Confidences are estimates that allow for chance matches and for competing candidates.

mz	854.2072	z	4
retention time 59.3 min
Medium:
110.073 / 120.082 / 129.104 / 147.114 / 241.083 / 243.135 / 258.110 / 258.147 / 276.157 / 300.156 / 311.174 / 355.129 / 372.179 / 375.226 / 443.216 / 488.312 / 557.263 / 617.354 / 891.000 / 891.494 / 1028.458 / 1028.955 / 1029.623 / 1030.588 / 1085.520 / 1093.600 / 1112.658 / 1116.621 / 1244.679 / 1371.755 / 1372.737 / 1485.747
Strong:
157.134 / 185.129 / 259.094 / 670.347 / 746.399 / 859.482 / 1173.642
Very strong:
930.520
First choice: ALEQDLPVNIKFIIEGMEEAGSVALEELVEK
Match confidence: near certain, 99%
Next best: none
PTMs: none | Molecular formula: C152H249N35O51S | Intensity explained: 82% | Bonds covered: 16 of 30 | Measured neutral mass: 3412.800 Da | Order not fixed by the main ion series: A1-L2, E3-D5, P7-I10, K11-G16, M17-E19, S22-V23
Peak assignments:
- Imm-F, 120.082
- y1-H2O, 129.104
- y1, 147.114
- a2, 157.134
- b2, 185.129
- internal EE-H2O, 241.083
- internal LE, 243.135
- internal EQ, 258.110
- y2-H2O, 258.147
- internal EE, 259.094
- y2, 276.157
- internal IEG, 300.156
- internal PVN, 311.174
- internal LEE, 372.179
- y3, 375.226
- internal ALEE, 443.216
- y4, 488.312
- b5, 557.263
- y5, 617.354
- b6, 670.347
- y6, 746.399
- y7, 859.482
- b16²⁺, 891.000
- y8, 930.520
- b10, 1093.600
- y10, 1116.621
- y11, 1173.642
- y12, 1244.679
- y25²⁺, 1372.737
- y14-NH3, 1485.747

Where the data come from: Sample organism: Homo sapiens. The digest was prepared with trypsin. Fragmentation | HCD.